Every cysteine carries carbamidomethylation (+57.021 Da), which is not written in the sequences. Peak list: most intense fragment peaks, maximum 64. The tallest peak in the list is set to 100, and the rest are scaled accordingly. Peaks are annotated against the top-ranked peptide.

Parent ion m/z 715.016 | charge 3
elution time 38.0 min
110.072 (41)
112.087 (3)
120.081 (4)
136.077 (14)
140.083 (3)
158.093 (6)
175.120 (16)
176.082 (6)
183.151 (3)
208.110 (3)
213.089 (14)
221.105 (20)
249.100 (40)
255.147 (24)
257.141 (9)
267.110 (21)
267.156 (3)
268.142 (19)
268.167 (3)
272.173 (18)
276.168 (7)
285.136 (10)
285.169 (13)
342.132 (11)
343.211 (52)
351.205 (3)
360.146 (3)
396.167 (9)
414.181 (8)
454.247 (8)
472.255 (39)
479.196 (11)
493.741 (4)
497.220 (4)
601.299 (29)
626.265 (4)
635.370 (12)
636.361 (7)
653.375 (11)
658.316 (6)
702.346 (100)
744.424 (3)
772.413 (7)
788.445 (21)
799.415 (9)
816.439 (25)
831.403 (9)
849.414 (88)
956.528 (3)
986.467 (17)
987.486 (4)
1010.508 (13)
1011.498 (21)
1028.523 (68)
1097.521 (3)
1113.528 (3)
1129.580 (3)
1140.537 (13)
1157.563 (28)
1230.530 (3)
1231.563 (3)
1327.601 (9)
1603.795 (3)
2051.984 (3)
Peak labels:
ion	m/z
y1	175.120
y2	272.173
y3	343.211
y4	472.255
y5	601.299
y6	702.346
y7	849.414
y8	986.467
y8^2	493.741
y11	1327.601
b2	285.169
b6	653.375
b7	816.439
b9	1028.523
b10	1157.563
y1-NH3	158.093
y2-NH3	255.147
y4-H2O	454.247
y7-H2O	831.403
b2-H2O	267.156
b2-NH3	268.142
b6-H2O	635.370
b7-NH3	799.415
b9-H2O	1010.508
b9-NH3	1011.498
b10-NH3	1140.537
a7	788.445
internal PD	213.089
internal EH-H2O	249.100
internal HF-CO	257.141
internal EH	267.110
internal PLG	268.167
internal HF	285.136
internal PDE	342.132
internal EHF-H2O	396.167
internal EHF	414.181
imm(H)	110.072
imm(R-NH3)	112.087
imm(F)	120.081
imm(Y)	136.077
Sequences that fit:
1. QRPLGTYPDEHFTEEAPR, probability 99%
Modifications: none
Molecular formula: C94H139N27O31
Calculated monoisotopic mass: 2142.0130 Da
Measured neutral mass: 2142.026 Da

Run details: Derived from Homo sapiens. The experiment used HCD for fragmentation.